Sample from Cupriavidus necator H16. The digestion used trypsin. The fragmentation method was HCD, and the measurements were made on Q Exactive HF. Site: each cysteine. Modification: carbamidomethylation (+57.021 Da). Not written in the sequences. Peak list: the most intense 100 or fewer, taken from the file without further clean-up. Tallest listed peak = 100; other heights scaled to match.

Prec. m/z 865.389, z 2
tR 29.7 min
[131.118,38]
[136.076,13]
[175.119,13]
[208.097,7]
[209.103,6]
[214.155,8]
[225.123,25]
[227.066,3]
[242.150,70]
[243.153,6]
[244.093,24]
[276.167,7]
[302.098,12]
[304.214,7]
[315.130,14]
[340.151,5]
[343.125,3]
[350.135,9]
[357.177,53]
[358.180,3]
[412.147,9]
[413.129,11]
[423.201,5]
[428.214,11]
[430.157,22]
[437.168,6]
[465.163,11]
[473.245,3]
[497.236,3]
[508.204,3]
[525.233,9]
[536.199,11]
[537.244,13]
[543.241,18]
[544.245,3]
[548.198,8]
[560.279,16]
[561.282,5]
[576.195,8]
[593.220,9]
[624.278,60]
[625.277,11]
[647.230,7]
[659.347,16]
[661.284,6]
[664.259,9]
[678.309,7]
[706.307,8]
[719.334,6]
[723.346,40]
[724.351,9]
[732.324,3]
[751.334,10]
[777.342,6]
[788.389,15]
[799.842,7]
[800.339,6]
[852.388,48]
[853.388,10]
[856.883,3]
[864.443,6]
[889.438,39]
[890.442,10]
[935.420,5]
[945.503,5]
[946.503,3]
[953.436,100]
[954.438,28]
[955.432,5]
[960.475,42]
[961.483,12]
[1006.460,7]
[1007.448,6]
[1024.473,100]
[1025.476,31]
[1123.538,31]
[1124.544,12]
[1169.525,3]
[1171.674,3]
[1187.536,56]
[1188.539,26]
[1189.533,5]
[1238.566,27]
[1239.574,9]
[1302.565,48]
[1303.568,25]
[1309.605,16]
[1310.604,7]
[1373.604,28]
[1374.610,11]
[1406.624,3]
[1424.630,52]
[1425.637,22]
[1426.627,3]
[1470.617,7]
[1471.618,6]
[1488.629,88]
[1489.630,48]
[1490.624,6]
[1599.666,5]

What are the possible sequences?
IQDADYATEVSNM(+15.99)TR (prob. 99%)

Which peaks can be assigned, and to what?
m/z 1024.473: y9
m/z 953.436: y8
m/z 1488.629: y13
m/z 242.150: b2
m/z 624.278: y5
m/z 1187.536: y10
m/z 357.177: b3
m/z 1424.630: y13-CH4SO
m/z 1489.630: y13 13C
m/z 1302.565: y11
m/z 852.388: y7
m/z 960.475: y9-CH4SO
m/z 723.346: y6
m/z 889.438: y8-CH4SO
m/z 1123.538: y10-CH4SO
m/z 1025.476: y9 13C
m/z 1373.604: y12
m/z 954.438: y8 13C
m/z 1238.566: y11-CH4SO
m/z 1188.539: y10 13C
m/z 225.123: b2-NH3
m/z 1303.568: y11 13C
m/z 244.093: internal QD
m/z 1425.637: y13-CH4SO 13C
m/z 430.157: internal QDAD
m/z 543.241: b5
m/z 1309.605: y12-CH4SO
m/z 659.347: y6-CH4SO
m/z 560.279: y5-CH4SO
m/z 788.389: y7-CH4SO
m/z 315.130: internal QDA
m/z 136.076: Y immonium
m/z 175.119: y1
m/z 537.244: y4
m/z 961.483: y9-CH4SO 13C
m/z 302.098: internal DAD
m/z 1124.544: y10-CH4SO 13C
m/z 625.277: y5 13C
m/z 428.214: b4
m/z 465.163: internal DADY
m/z 1374.610: y12 13C
m/z 853.388: y7 13C
m/z 890.442: y8-CH4SO 13C
m/z 525.233: b5-H2O
m/z 350.135: internal ADY
m/z 724.351: y6 13C
m/z 1239.574: y11-CH4SO 13C
m/z 706.307: b6
m/z 214.155: a2
m/z 276.167: y2
m/z 1470.617: y13-H2O
m/z 678.309: a6
m/z 799.842: y14-H2O^2
m/z 1310.604: y12-CH4SO 13C
m/z 1006.460: y9-H2O
m/z 800.339: y14-H2O^2 13C
m/z 777.342: b7
m/z 1471.618: y13-H2O 13C
m/z 1490.624: y13 13C2
m/z 243.153: b2 13C
m/z 1189.533: y10 13C2
m/z 935.420: y8-H2O
m/z 340.151: b3-NH3
m/z 1599.666: y14-NH3
m/z 561.282: y5-CH4SO 13C
m/z 423.201: y3
m/z 544.245: b5 13C
m/z 1169.525: y10-H2O
m/z 473.245: y4-CH4SO
m/z 856.883: precursor-NH3^2
m/z 358.180: b3 13C

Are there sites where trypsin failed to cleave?
No.

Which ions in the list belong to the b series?
b2, b3, b4, b5, b6 and b7.

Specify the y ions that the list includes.
y1, y2, y3, y4, y5, y6, y7, y8, y9, y10, y11, y12 and y13.

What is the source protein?
Flagellin (fliC, Q0JYN2), residues 394 to 408.